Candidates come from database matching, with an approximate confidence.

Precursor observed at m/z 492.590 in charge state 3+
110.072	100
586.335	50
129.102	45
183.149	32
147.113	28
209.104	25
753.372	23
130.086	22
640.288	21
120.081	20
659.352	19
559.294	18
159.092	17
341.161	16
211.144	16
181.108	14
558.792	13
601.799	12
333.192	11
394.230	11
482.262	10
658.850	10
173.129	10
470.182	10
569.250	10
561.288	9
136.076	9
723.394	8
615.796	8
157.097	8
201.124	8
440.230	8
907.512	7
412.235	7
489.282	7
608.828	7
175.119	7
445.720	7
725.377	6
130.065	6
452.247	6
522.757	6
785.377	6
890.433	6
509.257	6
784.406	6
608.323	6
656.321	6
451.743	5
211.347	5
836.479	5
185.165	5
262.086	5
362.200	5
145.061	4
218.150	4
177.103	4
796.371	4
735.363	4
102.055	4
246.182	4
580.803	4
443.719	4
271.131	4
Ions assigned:
m/z 110.072: imm(H)
m/z 129.102: y1-H2O
m/z 130.086: y1-NH3
m/z 147.113: y1
m/z 159.092: imm(W)
m/z 181.108: a2
m/z 209.104: b2
m/z 246.182: y2
m/z 262.086: internal-TC(+57.02)
m/z 341.161: internal-PGW
m/z 362.200: y6(2+)
m/z 440.230: internal-PGWV
m/z 445.720: b8(2+)
m/z 470.182: b4
m/z 489.282: y4
m/z 522.757: b10(2+)
m/z 569.250: b5
m/z 586.335: y5
m/z 615.796: b11(2+)
m/z 640.288: b6
m/z 656.321: b12-H2O(2+)
m/z 723.394: y6
m/z 725.377: a7
m/z 735.363: b7-H2O
m/z 753.372: b7
m/z 836.479: y7
m/z 890.433: b8
m/z 907.512: y8
Ranked matches:
* HATC(+57.02)VALHPGWVK	0.99
Modified residues: carbamidomethylation on C4; Molecular formula: C67H102N20O16S; Calculated monoisotopic mass: 1474.7503 Da; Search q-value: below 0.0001

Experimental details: Species sampled: Cupriavidus necator H16. Sample details: strain: H16 (DSM 428); genome: GCA_000009285.2; material: whole cells; setting: chemostat steady state; medium: minimal medium, ammonium limitation (fructose carbon source); dilution rate: 0.20 per hour. The digesting enzyme was trypsin. Instrument: Q Exactive HF, HCD.